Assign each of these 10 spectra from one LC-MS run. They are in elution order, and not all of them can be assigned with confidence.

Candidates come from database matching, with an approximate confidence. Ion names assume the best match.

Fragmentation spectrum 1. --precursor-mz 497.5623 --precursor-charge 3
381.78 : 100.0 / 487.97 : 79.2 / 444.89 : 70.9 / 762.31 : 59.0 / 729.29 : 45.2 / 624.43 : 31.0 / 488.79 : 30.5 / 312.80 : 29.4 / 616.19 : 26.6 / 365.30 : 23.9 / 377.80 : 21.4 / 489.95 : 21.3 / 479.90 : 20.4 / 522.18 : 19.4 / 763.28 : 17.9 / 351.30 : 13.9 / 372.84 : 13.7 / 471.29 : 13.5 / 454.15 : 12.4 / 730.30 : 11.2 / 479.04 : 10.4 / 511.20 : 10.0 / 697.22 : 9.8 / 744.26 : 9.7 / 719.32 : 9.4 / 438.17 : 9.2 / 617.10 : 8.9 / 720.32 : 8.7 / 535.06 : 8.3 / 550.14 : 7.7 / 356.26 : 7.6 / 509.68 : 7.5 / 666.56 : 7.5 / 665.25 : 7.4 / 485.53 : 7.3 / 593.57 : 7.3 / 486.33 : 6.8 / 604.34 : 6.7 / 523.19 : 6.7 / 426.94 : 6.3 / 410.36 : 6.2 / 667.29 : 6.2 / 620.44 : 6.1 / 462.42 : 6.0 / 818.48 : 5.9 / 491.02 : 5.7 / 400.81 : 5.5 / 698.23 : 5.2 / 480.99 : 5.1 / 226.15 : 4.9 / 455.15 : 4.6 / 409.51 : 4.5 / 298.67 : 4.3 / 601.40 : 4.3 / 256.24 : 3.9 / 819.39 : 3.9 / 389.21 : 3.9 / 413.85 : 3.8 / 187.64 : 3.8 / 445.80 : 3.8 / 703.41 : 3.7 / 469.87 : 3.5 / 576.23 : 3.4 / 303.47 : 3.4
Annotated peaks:
y4	550.14
y5	665.25
y6	762.31
y6²⁺	381.78
y7²⁺	438.17
y10²⁺	624.43
b5	616.19
b6	729.29
b6²⁺	365.30
b7²⁺	413.85
b8²⁺	471.29
y6-H2O²⁺	372.84
b2-H2O	226.15
b5 M+1	617.10
b6 M+1	730.30
y6 M+1	763.28
Putative IDs:
1) DKPTC(pam)LPDSQC(cam)R, likely

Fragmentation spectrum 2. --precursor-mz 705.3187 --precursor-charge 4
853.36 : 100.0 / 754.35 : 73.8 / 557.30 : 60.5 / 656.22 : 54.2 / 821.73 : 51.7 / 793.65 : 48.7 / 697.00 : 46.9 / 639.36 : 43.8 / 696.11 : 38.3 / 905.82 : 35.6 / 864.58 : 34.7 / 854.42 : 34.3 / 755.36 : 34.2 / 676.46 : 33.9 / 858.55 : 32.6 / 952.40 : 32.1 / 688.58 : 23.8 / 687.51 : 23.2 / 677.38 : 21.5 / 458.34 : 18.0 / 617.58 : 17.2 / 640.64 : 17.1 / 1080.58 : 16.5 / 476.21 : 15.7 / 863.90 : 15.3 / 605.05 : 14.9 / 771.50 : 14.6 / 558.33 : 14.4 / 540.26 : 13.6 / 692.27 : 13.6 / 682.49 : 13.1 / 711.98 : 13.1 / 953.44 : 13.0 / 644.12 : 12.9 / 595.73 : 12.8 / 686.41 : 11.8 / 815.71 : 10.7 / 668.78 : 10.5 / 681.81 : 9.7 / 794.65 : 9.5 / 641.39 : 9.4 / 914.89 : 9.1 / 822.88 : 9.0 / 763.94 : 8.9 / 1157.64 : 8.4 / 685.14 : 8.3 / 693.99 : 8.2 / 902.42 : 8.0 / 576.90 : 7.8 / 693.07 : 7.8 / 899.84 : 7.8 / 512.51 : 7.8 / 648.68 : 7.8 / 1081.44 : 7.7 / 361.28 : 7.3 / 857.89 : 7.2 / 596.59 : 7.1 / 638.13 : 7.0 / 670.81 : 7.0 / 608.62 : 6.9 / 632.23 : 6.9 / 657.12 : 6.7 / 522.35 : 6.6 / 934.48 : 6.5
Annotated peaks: -
Putative IDs: unassigned

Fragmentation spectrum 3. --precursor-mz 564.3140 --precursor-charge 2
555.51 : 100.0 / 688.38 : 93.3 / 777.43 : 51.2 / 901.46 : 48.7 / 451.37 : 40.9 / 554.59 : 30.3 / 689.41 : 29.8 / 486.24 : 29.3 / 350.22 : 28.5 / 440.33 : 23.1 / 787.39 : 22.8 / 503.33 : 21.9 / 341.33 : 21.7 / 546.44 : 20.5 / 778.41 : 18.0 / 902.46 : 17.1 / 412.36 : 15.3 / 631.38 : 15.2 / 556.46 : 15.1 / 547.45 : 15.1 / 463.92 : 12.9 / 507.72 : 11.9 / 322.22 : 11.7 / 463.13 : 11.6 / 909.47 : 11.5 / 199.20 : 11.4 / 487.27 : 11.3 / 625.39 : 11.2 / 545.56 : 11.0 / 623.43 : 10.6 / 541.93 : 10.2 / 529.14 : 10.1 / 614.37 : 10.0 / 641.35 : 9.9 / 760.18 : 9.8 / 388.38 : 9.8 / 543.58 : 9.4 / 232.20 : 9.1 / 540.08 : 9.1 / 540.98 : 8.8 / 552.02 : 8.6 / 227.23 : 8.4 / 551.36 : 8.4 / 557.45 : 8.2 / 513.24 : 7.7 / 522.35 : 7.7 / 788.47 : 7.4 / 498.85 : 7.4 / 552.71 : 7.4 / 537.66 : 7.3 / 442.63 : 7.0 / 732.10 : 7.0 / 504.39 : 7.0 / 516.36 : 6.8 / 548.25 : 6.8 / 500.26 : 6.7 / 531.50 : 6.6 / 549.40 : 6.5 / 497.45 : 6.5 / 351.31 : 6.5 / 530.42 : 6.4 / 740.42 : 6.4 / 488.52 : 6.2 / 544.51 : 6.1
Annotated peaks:
y2	232.20
y4	388.38
y5	503.33
y6	631.38
y7	688.38
y8	787.39
y9	901.46
y9²⁺	451.37
b2	227.23
b3	341.33
b4	440.33
b5	497.45
b6	625.39
b7	740.42
y5-NH3	486.24
y6-NH3	614.37
a2	199.20
a4	412.36
precursor-H2O²⁺	555.51
y5-NH3 M+1	487.27
y5 M+1	504.39
y7 M+1	689.41
y8 M+1	788.47
y9 M+1	902.46
Putative IDs:
1) LINVGQN(deam)GVGR, confident

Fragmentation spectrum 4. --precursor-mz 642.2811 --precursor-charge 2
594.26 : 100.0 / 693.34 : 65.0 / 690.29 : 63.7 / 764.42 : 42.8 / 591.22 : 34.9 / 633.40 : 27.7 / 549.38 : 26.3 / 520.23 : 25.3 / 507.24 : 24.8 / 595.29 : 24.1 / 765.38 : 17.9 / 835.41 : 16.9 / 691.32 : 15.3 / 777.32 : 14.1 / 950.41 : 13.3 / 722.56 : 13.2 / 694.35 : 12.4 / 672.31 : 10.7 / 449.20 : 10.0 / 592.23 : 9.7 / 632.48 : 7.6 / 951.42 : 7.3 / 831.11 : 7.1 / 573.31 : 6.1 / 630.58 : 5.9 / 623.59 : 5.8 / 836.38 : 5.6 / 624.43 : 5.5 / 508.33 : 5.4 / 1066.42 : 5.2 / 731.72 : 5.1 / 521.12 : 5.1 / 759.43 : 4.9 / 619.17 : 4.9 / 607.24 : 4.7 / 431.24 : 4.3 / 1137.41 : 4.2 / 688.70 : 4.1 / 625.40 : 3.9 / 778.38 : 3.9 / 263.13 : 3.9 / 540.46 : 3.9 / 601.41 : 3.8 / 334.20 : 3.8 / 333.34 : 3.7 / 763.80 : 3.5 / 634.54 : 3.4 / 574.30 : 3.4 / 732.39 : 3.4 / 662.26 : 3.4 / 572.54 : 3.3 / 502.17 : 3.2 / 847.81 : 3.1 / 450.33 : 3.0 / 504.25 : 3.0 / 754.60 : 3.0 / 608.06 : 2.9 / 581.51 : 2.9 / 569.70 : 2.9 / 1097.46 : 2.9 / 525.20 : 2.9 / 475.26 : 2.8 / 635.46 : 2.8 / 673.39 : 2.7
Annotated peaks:
y3	333.34
y4	507.24
y5	594.26
y6	693.34
y7	764.42
y8	835.41
y9	950.41
y10	1097.46
y10²⁺	549.38
b3	334.20
b4	449.20
b5	520.23
b6	591.22
b7	690.29
b8	777.32
b9	951.42
b10	1066.42
b11	1137.41
b4-H2O	431.24
b5-H2O	502.17
b6-H2O	573.31
b7-H2O	672.31
b8-H2O	759.43
precursor-H2O²⁺	633.40
b4 M+1	450.33
y4 M+1	508.33
b5 M+1	521.12
b6 M+1	592.23
y5 M+1	595.29
b7-H2O M+1	673.39
b7 M+1	691.32
y6 M+1	694.35
y7 M+1	765.38
b8 M+1	778.38
y8 M+1	836.38
Putative IDs:
1) ADFDAAVSC(pam)DAK, probable

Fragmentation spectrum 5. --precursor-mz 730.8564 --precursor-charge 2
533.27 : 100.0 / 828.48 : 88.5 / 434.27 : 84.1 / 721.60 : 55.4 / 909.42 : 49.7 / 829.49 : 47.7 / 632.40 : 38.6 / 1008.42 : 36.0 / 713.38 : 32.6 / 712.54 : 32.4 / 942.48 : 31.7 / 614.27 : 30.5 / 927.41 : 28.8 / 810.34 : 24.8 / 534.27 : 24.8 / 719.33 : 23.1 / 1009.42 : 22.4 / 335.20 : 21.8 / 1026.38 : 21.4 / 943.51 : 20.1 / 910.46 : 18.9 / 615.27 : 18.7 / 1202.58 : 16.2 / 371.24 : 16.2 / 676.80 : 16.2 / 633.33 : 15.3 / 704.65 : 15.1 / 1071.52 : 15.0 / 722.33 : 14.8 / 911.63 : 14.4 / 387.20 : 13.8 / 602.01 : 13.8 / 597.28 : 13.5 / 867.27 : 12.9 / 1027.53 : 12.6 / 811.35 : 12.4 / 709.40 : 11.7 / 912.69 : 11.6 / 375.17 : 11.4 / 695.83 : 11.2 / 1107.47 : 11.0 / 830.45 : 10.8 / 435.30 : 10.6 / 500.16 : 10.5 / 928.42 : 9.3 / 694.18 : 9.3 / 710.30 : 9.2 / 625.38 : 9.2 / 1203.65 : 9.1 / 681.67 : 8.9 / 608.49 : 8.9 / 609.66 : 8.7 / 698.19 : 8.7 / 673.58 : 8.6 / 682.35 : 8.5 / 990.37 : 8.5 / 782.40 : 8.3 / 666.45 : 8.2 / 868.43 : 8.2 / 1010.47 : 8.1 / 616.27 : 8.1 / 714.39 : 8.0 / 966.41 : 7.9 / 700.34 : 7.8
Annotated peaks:
y2	335.20
y3	434.27
y4	533.27
y5	632.40
y7	828.48
y8	942.48
y9	1071.52
y10	1202.58
y10²⁺	602.01
b8	927.41
b9	1026.38
b3-H2O	371.24
b4-H2O	500.16
b7-H2O	810.34
b8-H2O	909.42
b9-H2O	1008.42
b10-H2O	1107.47
b5-H2O or y5-H2O	614.27
precursor-H2O²⁺	721.60
y3 M+1	435.30
y4 M+1	534.27
y5 M+1	633.33
y7 M+1	829.49
b8-H2O M+1	910.46
b8 M+1	928.42
y8 M+1	943.51
b9 M+1	1027.53
y10 M+1	1203.65
Putative IDs:
1) EQMENPVVVVC(cam)R at M+1, confident

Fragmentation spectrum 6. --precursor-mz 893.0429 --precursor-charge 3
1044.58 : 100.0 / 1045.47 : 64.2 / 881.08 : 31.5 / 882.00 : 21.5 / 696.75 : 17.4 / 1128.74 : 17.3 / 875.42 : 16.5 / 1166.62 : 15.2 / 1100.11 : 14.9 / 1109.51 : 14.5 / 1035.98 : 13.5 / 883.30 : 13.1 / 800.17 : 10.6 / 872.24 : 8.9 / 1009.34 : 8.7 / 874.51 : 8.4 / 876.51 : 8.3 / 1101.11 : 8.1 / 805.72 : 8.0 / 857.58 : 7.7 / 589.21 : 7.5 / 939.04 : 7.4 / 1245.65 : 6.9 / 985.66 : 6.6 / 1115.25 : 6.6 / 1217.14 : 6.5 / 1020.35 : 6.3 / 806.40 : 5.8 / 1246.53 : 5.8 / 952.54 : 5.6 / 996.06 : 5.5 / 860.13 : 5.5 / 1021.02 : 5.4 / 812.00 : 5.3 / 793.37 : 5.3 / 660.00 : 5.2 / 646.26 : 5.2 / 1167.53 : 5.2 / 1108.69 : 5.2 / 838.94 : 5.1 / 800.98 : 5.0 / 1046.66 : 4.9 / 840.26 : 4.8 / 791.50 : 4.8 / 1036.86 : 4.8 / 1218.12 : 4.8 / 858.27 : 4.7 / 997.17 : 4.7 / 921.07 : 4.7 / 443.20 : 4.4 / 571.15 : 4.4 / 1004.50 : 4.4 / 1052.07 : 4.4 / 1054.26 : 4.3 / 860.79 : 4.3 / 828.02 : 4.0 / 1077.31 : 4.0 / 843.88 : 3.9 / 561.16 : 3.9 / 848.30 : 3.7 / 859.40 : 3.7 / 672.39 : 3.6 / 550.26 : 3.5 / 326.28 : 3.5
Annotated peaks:
y10²⁺	672.39
y14²⁺	939.04
y15²⁺	996.06
y16²⁺	1044.58
y16³⁺	696.75
y18²⁺	1166.62
y19²⁺	1217.14
y20²⁺	1245.65
b5	589.21
b9	1077.31
b5-H2O	571.15
b7 or y12²⁺	800.17
y17-H2O²⁺ or y8	1100.11
Putative IDs:
1) WGTDEPNNYQQNEHC(cam)AEIWER at M+1, confident

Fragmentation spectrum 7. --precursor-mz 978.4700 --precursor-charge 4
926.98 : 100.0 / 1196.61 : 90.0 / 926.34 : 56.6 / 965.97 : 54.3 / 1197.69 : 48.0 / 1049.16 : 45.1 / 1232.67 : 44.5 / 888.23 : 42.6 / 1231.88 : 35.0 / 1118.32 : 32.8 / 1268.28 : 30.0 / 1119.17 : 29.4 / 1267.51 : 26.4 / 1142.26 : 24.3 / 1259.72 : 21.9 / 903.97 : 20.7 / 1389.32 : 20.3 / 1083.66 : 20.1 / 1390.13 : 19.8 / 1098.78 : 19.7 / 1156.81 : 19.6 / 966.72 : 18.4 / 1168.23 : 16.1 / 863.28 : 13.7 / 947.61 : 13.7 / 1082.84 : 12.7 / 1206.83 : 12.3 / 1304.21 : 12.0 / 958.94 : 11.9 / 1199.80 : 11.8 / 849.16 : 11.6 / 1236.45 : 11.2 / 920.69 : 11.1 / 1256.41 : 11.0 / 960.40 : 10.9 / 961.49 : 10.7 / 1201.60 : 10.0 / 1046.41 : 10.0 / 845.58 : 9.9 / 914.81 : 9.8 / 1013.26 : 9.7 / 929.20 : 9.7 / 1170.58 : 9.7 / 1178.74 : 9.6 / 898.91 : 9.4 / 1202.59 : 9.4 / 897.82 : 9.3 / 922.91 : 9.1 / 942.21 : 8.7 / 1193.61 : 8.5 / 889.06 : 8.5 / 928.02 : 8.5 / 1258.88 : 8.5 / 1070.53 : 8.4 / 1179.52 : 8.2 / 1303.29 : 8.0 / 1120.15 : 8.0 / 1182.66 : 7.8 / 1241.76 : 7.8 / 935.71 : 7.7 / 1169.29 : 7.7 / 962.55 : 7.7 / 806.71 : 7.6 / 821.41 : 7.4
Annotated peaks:
y10	1070.53
y20²⁺	1049.16
y21²⁺	1098.78
y22²⁺	1142.26
y23²⁺	1206.83
y24²⁺	1256.41
b11	1201.60
b23²⁺	1178.74
b9-H2O	926.34
b11 M+1	1202.59
Putative IDs:
1) NAQESDEVAKEPTVESVDDAAAVVEKQPEEPASDTPK at M+1, possible

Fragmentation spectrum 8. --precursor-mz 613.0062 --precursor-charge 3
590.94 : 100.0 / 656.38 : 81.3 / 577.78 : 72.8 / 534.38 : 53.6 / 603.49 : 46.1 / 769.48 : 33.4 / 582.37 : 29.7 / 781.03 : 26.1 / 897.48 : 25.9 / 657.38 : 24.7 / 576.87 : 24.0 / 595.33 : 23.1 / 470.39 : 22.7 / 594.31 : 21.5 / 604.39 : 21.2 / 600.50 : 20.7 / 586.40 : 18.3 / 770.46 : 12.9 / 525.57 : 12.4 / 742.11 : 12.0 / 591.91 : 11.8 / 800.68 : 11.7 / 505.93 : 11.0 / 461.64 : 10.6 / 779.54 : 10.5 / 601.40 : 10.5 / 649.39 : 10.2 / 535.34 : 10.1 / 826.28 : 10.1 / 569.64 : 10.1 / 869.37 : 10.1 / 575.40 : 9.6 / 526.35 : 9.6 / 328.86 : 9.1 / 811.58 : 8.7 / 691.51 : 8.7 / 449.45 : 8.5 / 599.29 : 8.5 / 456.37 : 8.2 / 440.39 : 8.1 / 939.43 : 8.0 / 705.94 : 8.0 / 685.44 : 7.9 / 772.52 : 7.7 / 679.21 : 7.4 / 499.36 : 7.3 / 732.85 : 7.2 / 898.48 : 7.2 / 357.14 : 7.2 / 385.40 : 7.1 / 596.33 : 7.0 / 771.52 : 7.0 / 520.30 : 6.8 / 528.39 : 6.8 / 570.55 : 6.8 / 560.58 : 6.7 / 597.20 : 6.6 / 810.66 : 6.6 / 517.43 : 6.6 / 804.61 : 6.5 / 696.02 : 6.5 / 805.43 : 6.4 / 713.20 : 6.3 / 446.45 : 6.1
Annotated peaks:
y6	656.38
y6²⁺	328.86
y7	769.48
y7²⁺	385.40
y8	897.48
y8²⁺	449.45
y9²⁺	505.93
b6	679.21
b7	826.28
b8	939.43
b8²⁺	470.39
b9²⁺	534.38
b10²⁺	590.94
b12²⁺	696.02
b14²⁺	781.03
y6 M+1	657.38
y7 M+1	770.46
y8 M+1	898.48
Putative IDs:
1) LNHNAEFLQLPIGLEK at M+1, confident

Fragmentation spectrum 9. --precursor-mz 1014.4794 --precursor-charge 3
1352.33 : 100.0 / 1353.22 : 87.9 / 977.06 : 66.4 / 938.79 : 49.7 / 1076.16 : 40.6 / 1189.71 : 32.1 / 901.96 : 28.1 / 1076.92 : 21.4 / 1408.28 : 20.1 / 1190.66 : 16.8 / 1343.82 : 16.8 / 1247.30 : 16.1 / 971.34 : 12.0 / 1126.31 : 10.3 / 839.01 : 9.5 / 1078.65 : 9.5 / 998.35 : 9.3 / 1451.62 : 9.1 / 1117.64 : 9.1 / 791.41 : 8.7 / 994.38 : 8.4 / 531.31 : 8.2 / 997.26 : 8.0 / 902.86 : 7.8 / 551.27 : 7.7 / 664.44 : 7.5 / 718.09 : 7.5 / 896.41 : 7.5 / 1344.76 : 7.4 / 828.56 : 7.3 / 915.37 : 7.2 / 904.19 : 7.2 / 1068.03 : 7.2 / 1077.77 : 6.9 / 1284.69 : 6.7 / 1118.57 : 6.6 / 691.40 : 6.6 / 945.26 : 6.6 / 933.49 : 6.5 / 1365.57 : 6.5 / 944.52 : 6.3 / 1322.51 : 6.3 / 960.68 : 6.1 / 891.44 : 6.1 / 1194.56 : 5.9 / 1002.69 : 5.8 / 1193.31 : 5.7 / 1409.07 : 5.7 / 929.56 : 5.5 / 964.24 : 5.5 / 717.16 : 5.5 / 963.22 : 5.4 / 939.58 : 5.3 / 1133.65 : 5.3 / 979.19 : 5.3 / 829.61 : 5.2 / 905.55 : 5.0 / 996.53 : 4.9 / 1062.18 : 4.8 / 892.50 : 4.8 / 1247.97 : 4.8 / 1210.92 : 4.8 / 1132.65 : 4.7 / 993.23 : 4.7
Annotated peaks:
y4	531.31
y5	691.40
y6	828.56
y7	915.37
y8	1078.65
y10	1322.51
y13²⁺	839.01
y15²⁺	960.68
y17²⁺	1076.16
y18²⁺	1132.65
y19²⁺	1189.71
y22²⁺	1352.33
y22³⁺	901.96
y24³⁺	977.06
b6	664.44
b8	891.44
b12	1365.57
b22²⁺	1284.69
y20²⁺ or b21-H2O²⁺	1247.30
Putative IDs:
1) IPQPLDNIGC(pam)QDLLQEDYSHC(cam)GWLR, likely

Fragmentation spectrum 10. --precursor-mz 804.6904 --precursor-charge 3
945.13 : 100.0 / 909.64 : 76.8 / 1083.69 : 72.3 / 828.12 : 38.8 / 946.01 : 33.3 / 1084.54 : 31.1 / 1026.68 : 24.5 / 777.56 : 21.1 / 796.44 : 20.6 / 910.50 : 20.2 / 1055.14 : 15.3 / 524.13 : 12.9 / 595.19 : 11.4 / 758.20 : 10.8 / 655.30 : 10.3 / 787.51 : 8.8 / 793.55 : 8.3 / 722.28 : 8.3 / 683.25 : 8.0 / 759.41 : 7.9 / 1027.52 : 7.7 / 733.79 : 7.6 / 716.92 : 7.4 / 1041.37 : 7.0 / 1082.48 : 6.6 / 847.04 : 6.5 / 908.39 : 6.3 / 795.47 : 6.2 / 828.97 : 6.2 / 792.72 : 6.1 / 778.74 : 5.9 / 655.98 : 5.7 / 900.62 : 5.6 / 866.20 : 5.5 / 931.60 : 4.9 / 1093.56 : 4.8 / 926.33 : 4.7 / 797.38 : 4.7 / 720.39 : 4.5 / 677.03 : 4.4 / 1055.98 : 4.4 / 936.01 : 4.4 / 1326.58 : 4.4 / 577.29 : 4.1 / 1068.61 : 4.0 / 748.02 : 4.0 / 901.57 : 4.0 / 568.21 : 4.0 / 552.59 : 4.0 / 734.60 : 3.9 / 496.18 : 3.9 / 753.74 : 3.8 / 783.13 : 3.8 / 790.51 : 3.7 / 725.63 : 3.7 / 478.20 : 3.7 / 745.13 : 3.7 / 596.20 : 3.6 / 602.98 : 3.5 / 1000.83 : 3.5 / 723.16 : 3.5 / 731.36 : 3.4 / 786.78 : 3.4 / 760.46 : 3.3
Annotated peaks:
y4	568.21
y5	683.25
y6	796.44
y12²⁺	733.79
y13²⁺	777.56
y14²⁺	828.12
y15²⁺	909.64
y16²⁺	945.13
y17²⁺	1026.68
y18²⁺	1055.14
y19²⁺	1083.69
b5	524.13
b6	595.19
b7	758.20
b12²⁺	655.30
a5	496.18
b6 M+1	596.20
y6 M+1	797.38
Putative IDs:
1) DMGGYAYTSDFTHAVIDNLQH(cam), likely
2) DMGGYAYTSDFTHAVID(cam)NLQH, unlikely
Too few site-determining ions to place the modification firmly.

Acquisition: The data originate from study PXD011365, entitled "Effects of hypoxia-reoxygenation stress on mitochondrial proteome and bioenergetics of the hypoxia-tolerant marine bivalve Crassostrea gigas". In terms of species, the sample is from Magallana gigas. Experimental condition: material: gill mitochondria; extract: phosphoprotein-enriched mitochondrial proteins. The peptides result from digestion with trypsin. Fragmentation was carried out by CID. Fragments were measured at unit resolution, so match them within 0.5 m/z.